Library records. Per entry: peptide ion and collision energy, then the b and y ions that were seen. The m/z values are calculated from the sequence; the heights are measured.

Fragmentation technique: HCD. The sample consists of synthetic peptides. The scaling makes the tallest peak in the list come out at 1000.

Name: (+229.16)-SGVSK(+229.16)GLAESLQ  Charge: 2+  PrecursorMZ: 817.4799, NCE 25
    147.076 130 = y1
    260.160 50 = y2
    317.202 80 = b1
    347.193 30 = y3
    374.224 30 = b2
    473.292 100 = b3
    476.235 20 = y4
    487.805 20 = b6++
    544.347 150 = b7++
    547.272 30 = y5
    560.324 30 = b4
    579.866 170 = b8++
    644.387 520 = b9++
    687.903 550 = b10++
    717.378 20 = y7
    744.445 1000 = b11++
    917.582 20 = b5
    1074.636 10 = y8
    1158.725 10 = b8
    1287.767 10 = b9
    1317.758 20 = y11

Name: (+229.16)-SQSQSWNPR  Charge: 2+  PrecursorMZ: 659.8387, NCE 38
    175.119 40 = y1
    272.172 90 = y2
    317.202 40 = b1
    386.215 10 = y3
    445.261 30 = b2
    532.293 30 = b3
    572.294 10 = y4
    659.326 100 = y5
    660.351 1000 = b4
    747.383 80 = b5
    787.385 20 = y6
    874.417 40 = y7
    933.463 30 = b6
    1002.475 40 = y8
    1047.506 70 = b7

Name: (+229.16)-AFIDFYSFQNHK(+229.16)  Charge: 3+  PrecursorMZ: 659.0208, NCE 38
    257.171 190 = y2++
    301.207 130 = b1
    314.192 70 = y3++
    376.276 630 = y1
    378.222 20 = y4++
    448.276 230 = b2
    451.756 50 = y5++
    513.335 410 = y2
    561.360 170 = b3
    627.378 320 = y3
    650.338 10 = y8++
    676.387 1000 = b4
    755.436 110 = y4
    823.455 560 = b5
    902.505 60 = y5
    986.518 140 = b6
    989.537 70 = y6
    1073.551 130 = b7
    1152.600 10 = y7
    1220.619 20 = b8
    1348.677 20 = b9

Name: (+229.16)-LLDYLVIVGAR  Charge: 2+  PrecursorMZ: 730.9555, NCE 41
    175.119 620 = y1
    246.156 50 = y2
    303.178 130 = y3
    343.254 610 = b1
    402.246 160 = y4
    456.338 200 = b2
    515.330 150 = y5
    571.365 980 = b3
    614.398 140 = y6
    727.482 140 = y7
    734.429 740 = b4
    847.513 930 = b5
    890.546 1000 = y8
    946.581 610 = b6
    1005.573 270 = y9
    1059.665 140 = b7
    1118.657 380 = y10
    1158.734 20 = b8
    1215.755 10 = b9

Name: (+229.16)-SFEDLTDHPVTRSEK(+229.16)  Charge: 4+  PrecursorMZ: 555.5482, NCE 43
    317.202 130 = b1
    349.212 10 = y7+++
    376.276 120 = y1
    394.898 20 = y8+++
    425.253 60 = y5++
    464.271 160 = b2
    474.787 100 = y6++
    505.318 40 = y2
    523.314 1000 = y7++
    587.783 10 = b8++
    591.843 300 = y8++
    592.350 290 = y3
    593.313 180 = b3
    649.357 50 = y9++
    699.881 40 = y10++
    708.340 720 = b4
    756.423 20 = y11++
    813.936 10 = y12++
    821.424 80 = b5
    878.457 20 = y13++
    922.472 30 = b6
    1037.499 110 = b7
    1045.620 30 = y7

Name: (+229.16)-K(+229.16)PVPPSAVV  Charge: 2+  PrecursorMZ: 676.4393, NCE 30
    217.155 60 = y2
    440.805 90 = b4++
    472.277 20 = y5
    532.847 260 = b6++
    568.366 1000 = b7++
    569.329 490 = y6
    587.428 230 = b1
    617.900 980 = b8++
    684.481 20 = b2
    765.451 50 = y8
    783.549 390 = b3
    1064.687 20 = b6
    1135.724 70 = b7

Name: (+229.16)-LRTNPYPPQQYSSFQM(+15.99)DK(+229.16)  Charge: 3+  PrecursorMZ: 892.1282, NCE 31
    357.727 77 = b4++
    376.276 461 = y1
    406.253 77 = b5++
    487.785 539 = b6++
    491.303 154 = y2
    536.311 539 = b7++
    584.837 77 = b8++
    638.338 154 = y3
    648.867 308 = b9++
    712.896 461 = b10++
    714.446 154 = b4
    766.397 154 = y4
    794.428 308 = b11++
    837.944 308 = b12++
    850.911 692 = y12++
    881.460 154 = b13++
    913.465 77 = y5
    954.994 154 = b14++
    974.562 1000 = b6
    1000.497 154 = y6
    1019.023 231 = b15++
    1087.529 231 = y7
    1088.515 77 = y16++
    1250.592 154 = y8
    1296.726 154 = b9
    1603.762 77 = y11

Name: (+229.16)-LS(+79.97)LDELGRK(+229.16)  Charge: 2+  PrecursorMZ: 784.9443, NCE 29
    343.254 540 = b1
    376.276 1000 = y1
    416.266 220 = y5++
    510.253 210 = b2
    530.322 100 = y7++
    532.377 100 = y2
    589.398 200 = y3
    613.821 140 = y8++
    702.482 480 = y4
    738.364 500 = b4
    831.525 920 = y5
    946.552 140 = y6
    1059.636 300 = y7

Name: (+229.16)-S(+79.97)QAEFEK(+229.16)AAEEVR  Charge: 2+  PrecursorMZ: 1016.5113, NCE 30
    175.119 570 = y1
    274.187 1000 = y2
    397.169 170 = b1
    403.230 320 = y3
    516.306 130 = y7++
    532.273 70 = y4
    596.264 90 = b3
    603.310 110 = y5
    654.361 160 = y9++
    674.347 220 = y6
    725.307 160 = b4
    754.401 120 = y11++
    818.431 280 = y12++
    929.455 90 = b12++
    1031.605 420 = y7
    1160.647 140 = y8
    1307.716 210 = y9
    1436.758 90 = y10
    1507.795 150 = y11

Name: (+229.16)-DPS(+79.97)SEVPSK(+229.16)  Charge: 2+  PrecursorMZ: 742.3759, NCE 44
    345.197 1000 = b1
    376.276 280 = y1
    442.250 40 = b2
    463.308 90 = y2
    560.361 850 = y3
    659.429 110 = y4
    788.472 10 = y5
    875.504 30 = y6

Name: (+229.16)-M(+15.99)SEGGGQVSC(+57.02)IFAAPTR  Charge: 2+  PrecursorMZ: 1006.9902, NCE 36
    175.119 340 = y1
    373.219 480 = y3
    377.206 130 = b1
    444.257 240 = y4
    464.238 270 = b2
    515.294 230 = y5
    593.280 60 = b3
    650.302 60 = b4
    662.362 310 = y6
    764.345 50 = b6
    775.446 140 = y7
    892.403 210 = b7
    935.477 270 = y8
    991.472 100 = b8
    1022.509 550 = y9
    1121.577 340 = y10
    1238.534 70 = b10
    1249.636 140 = y11
    1306.657 210 = y12
    1351.618 50 = b11
    1363.679 260 = y13
    1420.700 1000 = y14
    1498.687 50 = b12
    1549.743 610 = y15
    1636.775 770 = y16

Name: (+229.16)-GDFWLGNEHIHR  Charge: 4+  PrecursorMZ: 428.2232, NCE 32
    175.119 340 = y1
    281.664 150 = y4++
    287.192 20 = b1
    312.178 350 = y2
    346.185 50 = y5++
    402.219 1000 = b2
    403.207 200 = y6++
    425.262 290 = y3
    431.718 720 = y7++
    488.260 470 = y8++
    549.287 890 = b3
    562.321 250 = y4
    581.299 10 = y9++
    691.363 130 = y5
    735.366 320 = b4
    805.406 50 = y6
    862.428 120 = y7
    975.512 10 = y8